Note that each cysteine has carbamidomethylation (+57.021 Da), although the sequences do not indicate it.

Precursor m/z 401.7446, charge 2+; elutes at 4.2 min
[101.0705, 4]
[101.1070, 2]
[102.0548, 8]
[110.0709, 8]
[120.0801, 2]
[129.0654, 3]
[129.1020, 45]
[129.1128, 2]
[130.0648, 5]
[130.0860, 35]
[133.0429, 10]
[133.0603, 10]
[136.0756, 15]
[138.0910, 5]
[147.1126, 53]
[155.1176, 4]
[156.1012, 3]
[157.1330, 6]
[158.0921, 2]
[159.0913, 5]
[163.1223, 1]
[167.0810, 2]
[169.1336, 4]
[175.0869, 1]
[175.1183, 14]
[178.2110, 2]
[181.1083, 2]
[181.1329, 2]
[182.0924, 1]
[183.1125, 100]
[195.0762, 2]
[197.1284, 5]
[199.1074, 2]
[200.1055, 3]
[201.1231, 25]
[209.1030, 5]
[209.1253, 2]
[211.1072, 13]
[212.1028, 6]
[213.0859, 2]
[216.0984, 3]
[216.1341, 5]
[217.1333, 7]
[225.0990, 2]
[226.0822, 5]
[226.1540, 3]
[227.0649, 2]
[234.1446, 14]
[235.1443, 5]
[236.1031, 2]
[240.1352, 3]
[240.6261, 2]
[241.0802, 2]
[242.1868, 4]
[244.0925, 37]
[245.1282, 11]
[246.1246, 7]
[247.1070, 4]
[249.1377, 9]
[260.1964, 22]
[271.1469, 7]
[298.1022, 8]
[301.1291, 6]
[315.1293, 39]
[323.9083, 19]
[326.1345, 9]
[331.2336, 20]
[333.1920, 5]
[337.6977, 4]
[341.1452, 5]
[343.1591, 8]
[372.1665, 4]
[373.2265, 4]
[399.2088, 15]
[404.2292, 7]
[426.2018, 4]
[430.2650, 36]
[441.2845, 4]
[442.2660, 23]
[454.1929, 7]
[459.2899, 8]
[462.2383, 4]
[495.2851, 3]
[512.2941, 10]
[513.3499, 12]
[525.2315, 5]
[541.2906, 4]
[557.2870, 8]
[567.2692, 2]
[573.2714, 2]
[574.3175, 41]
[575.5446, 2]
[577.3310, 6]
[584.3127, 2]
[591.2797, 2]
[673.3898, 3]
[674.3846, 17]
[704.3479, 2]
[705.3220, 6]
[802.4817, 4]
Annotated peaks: 147.1126 (y1+ +K), 234.1446 (y2+ +S), 430.2650 (y4+ +PV), 577.3310 (y5+ +F), 674.3846 (y6+ +P), 337.6977 (y6++), 226.1540 (b2+ +KP), 373.2265 (b3+ +F), 129.1020 (y1-H2O+), 130.0860 (y1-NH3+), 216.1341 (y2-H2O+), 209.1253 (b2-NH3+), 101.1070 (a1+), 802.4817 (precursor+), 120.0801 (immonium F)
Sequences that fit: {"KPFPVSK": "90%"}
PTMs: none
Formula: C39H63N9O9
Calculated monoisotopic mass: 801.4749 Da
Precursor error: -0.3 ppm
Explained intensity: 25%
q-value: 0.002
Neutral mass: 801.475 Da
Order taken from the database: P4-V5

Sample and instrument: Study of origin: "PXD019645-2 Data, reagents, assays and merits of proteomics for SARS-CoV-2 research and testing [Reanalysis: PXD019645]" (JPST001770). The digest was prepared with trypsin. Instrument of acquisition: Orbitrap Fusion Lumos.